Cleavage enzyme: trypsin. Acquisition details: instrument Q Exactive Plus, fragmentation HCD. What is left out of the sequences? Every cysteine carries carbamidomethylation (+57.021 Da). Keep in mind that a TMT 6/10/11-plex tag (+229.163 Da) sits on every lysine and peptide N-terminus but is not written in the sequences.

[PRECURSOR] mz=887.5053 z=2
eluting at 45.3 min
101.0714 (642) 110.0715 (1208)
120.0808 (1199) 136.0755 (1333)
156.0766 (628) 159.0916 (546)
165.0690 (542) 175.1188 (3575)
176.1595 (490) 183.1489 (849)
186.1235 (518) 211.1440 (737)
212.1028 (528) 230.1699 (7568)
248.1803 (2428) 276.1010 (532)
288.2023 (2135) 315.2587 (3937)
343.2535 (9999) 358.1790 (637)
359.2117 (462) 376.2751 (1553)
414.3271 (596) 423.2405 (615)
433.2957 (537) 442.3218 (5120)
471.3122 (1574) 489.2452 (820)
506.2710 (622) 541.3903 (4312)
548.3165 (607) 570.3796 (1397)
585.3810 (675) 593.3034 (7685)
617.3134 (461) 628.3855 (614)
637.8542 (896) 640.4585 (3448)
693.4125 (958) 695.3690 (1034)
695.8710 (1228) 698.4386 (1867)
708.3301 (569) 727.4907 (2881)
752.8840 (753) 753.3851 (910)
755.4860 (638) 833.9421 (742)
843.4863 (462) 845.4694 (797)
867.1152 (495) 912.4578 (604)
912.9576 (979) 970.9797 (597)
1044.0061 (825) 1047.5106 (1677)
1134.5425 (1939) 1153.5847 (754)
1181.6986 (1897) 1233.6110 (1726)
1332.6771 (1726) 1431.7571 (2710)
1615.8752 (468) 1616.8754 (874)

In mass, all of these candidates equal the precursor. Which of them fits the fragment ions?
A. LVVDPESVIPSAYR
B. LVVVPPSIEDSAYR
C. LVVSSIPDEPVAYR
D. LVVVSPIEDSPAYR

Candidate D.

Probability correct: 99%
Assigned peaks: 136.0755 immonium Y; 175.1188 y(1); 183.1489 int(PI-CO); 211.1440 int(PI); 230.1699 cleaved tag; 315.2587 a(1); 343.2535 b(1); 414.3271 a(2); 442.3218 b(2); 489.2452 y(4)-NH3; 506.2710 y(4); 541.3903 b(3); 593.3034 y(5); 617.3134 y(11)²⁺; 640.4585 b(4); 708.3301 y(6); 727.4907 b(5); 1047.5106 y(9); 1134.5425 y(10); 1181.6986 b(9); 1233.6110 y(11); 1332.6771 y(12); 1431.7571 y(13)